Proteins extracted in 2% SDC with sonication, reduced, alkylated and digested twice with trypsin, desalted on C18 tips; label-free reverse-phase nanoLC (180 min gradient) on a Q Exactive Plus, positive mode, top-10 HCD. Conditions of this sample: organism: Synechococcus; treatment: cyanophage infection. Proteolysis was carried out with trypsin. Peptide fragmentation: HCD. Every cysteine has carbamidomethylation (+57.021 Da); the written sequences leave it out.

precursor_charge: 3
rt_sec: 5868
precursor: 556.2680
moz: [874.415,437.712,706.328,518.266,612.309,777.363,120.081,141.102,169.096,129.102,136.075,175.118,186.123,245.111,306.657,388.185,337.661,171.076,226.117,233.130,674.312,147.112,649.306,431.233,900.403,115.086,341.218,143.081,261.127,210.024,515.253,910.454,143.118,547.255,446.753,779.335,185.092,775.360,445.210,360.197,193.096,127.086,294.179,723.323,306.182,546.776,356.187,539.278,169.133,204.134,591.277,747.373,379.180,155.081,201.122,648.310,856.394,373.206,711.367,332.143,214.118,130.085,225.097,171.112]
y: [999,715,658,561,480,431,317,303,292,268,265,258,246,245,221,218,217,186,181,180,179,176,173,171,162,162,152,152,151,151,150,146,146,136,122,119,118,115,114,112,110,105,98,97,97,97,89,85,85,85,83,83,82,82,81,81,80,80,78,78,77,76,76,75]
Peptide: M[Oxidation]LTTQTTPAGMSAANR - 0.99
PTMs: oxidation on M1 | Elemental formula: C66H115N21O25S2 | Monoisotopic mass: 1665.7814 Da | Bonds covered: 10 of 15 | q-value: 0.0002 | Residues whose order the peaks leave open: M1-L2, T3-Q5, A14-N15
Peak labels:
y1: 175.118
y3: 360.197
y4: 431.233
y5: 518.266
y6: 649.306
y7: 706.328
y8: 777.363
y9: 874.415
y9^2: 437.712
b2: 261.127
b5: 591.277
b4-H2O: 445.210
b6-H2O: 674.312
b7-H2O: 775.360
a2: 233.130
AA-CO internal: 115.086
PA-CO internal: 141.102
AA internal: 143.081
PA internal: 169.096
PAG internal: 226.117